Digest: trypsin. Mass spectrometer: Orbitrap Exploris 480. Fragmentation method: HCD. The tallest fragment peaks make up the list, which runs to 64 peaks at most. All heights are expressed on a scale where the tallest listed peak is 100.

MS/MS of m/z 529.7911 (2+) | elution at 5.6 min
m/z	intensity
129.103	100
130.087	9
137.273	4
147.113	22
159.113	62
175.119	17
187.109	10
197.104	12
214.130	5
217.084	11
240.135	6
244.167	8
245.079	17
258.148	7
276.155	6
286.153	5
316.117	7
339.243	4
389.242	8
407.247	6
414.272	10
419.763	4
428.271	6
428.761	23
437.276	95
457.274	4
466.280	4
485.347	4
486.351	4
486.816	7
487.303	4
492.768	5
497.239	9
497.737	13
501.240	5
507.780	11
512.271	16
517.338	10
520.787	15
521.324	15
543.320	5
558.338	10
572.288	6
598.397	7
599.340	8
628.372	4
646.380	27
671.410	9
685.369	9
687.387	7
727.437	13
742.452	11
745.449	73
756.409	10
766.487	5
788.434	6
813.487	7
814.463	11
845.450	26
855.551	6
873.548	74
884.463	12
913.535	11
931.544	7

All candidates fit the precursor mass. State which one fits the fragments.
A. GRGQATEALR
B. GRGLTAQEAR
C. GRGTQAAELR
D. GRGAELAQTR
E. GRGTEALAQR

Selected: E, GRGTEALAQR.

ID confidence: 99%
Annotated peaks: y(1)+ at 175.119, y(4)+ at 487.303, y(5)+ at 558.338, y(6)+ at 687.387, y(7)+ at 788.434, y(8)+ at 845.450, b(2)+ at 214.130, b(5)+ at 501.240, b(6)+ at 572.288, b(7)+ at 685.369, b(8)+ at 756.409, b(9)+ at 884.463, y(2)-NH3+ at 286.153, y(9)-NH3++ at 492.768, b(2)-NH3+ at 197.104, parent-H2O++ at 520.787
Probable second peptide in the scan: SVKVEKLEK (2+), giving y(1)+ at 147.113, b(2)+ at 187.109, y(2)+ at 276.155, y(3)+ at 389.242, b(4)+ at 414.272, y(4)+ at 517.338, b(5)+ at 543.320, y(5)+ at 646.380, b(6)+ at 671.410, y(6)+ at 745.449, y(7)+ at 873.548, b(8)+ at 913.535